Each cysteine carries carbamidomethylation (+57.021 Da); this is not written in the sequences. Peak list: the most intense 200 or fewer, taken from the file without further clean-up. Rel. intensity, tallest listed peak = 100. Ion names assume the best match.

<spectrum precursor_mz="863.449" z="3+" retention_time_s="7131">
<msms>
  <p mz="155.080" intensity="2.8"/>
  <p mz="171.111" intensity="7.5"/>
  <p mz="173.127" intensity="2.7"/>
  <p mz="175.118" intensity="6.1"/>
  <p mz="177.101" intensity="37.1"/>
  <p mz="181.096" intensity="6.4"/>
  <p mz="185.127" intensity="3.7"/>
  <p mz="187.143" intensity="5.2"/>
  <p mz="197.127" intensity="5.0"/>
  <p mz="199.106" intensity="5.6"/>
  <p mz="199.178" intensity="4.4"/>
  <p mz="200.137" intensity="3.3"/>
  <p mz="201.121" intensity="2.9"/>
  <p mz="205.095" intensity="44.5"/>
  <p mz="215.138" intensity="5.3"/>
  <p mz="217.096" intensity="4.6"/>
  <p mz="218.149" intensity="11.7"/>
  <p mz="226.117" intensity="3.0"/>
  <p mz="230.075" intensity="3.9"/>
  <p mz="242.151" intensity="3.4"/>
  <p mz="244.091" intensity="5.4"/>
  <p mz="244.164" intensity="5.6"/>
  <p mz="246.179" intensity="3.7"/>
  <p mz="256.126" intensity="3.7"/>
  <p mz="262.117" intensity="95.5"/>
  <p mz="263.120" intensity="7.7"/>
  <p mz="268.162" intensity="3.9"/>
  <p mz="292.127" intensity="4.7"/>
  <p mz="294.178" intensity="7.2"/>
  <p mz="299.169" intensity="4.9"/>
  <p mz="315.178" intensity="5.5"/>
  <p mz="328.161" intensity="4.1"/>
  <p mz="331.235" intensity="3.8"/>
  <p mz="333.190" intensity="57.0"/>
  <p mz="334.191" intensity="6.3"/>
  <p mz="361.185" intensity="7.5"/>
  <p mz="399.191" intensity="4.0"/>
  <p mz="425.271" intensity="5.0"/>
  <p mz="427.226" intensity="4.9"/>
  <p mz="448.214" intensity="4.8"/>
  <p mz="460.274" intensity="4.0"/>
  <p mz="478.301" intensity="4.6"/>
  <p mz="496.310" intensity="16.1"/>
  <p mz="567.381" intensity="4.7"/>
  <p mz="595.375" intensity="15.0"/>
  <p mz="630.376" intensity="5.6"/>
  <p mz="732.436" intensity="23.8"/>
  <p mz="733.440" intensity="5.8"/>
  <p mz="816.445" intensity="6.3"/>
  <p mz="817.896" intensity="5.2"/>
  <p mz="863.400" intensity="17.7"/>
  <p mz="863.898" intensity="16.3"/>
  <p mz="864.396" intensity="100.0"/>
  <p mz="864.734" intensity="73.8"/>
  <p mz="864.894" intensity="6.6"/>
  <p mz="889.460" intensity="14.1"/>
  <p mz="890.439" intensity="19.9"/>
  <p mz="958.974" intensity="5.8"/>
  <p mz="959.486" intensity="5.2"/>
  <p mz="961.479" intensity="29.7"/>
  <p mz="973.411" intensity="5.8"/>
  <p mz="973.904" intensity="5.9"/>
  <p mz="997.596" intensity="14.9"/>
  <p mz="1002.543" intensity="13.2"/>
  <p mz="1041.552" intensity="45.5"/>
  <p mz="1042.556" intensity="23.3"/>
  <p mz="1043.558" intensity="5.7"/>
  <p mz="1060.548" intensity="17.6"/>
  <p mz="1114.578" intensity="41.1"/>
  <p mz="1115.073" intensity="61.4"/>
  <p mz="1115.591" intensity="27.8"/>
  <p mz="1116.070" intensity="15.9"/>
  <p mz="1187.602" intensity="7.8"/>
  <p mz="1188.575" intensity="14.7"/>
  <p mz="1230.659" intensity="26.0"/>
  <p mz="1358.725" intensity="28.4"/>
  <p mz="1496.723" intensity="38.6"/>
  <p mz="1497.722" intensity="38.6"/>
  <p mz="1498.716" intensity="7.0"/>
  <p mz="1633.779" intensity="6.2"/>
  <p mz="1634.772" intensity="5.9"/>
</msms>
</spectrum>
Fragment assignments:
218.149 y2+
331.235 y3+
460.274 y4+
630.376 y6+
816.445 y8+
1041.552 y10+
1496.723 y14+
1633.779 y15+
958.974 y18++
1114.578 y21++
205.095 b2+
262.117 b3+
361.185 b4+
200.137 y2-H2O+
201.121 y2-NH3+
177.101 a2+
333.190 a4+
244.091 internal GEG
425.271 internal PTLI
496.310 internal PTLIA
595.375 internal PTLIAV
263.120 b3+ 13C
334.191 a4+ 13C
1042.556 y10+ 13C
1043.558 y10+ 13C2
1115.073 y21++ 13C
1497.722 y14+ 13C
1498.716 y14+ 13C2
1634.772 y15+ 13C
Ranking:
1. GFGVPTLIAVHPENDPQGEGLEIAK [near certain, 99%]
Formula: C116H182N30O37; Calculated mass: 2587.3282 Da; Matched intensity: 49%; Neutral mass: 2587.325 Da; Stretches of unproven order: G1-F2, P5-L7, I8-V10, P12-D15, P16-Q17, G18-E19, G20-L21, A24-K25

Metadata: The peptides result from digestion with trypsin. Acquired on Q Exactive.